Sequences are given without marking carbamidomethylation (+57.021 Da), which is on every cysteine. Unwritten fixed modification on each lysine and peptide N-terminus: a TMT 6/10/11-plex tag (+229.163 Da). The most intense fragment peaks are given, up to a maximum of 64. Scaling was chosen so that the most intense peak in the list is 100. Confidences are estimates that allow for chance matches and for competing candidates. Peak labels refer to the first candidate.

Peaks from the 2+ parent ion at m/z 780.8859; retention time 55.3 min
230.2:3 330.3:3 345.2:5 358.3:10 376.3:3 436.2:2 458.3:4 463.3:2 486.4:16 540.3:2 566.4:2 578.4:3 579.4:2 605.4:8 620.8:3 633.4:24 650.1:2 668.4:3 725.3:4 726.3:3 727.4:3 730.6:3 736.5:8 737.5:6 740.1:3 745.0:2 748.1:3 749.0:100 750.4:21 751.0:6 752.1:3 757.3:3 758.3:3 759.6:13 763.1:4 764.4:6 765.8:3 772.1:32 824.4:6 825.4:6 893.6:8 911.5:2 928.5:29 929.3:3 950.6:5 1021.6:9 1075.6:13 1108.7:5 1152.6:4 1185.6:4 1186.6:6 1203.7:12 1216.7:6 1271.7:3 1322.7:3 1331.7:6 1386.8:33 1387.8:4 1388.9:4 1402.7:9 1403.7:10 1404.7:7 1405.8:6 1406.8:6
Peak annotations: 540.3 y4, 668.4 y6 +GA, 928.5 y8 +PY, 1075.6 y9 +F, 1203.7 y10 +Q, 358.3 b1 +Q, 486.4 b2 +Q, 633.4 b3 +F, 730.6 b4 +P, 893.6 b5 +Y, 950.6 b6 +G, 1021.6 b7 +A, 1108.7 b8 +S, 1271.7 b9 +Y, 1386.8 b10 +D, 436.2 y3-NH3, 911.5 y8-NH3, 1185.6 y10-H2O, 1186.6 y10-NH3, 330.3 a1, 458.3 a2, 605.4 a3, 772.1 p-H2O 2+, 929.3 y8 M+1, 1387.8 b10 M+1
Top hit: QQFPYGASYDR (firm, 99%)
Molecular formula: C68[13C]4H102N17[15N]O21
Precursor error: +0.1 ppm
Bonds covered: 10 of 10
Protein match: AT-rich interactive domain-containing protein 1B (ARID1B, Q8NFD5)
Location: 1397-1407

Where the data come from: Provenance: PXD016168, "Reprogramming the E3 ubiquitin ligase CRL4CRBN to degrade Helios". In terms of species, the sample is from Homo sapiens. Recorded for this sample: run type: fraction series; strain: Jurkat; material: cells; health: T-cell acute lymphoblastic leukemia cell line; time: 4 hours; tmt channels: vehicle (DMSO) x3, ALV1 1 µM, ALV2 1 µM; fraction: 18. Digest: trypsin. For these measurements the instrument was Orbitrap Fusion Lumos and fragmentation was done by CID. Fragment m/z values are accurate only to about 0.5.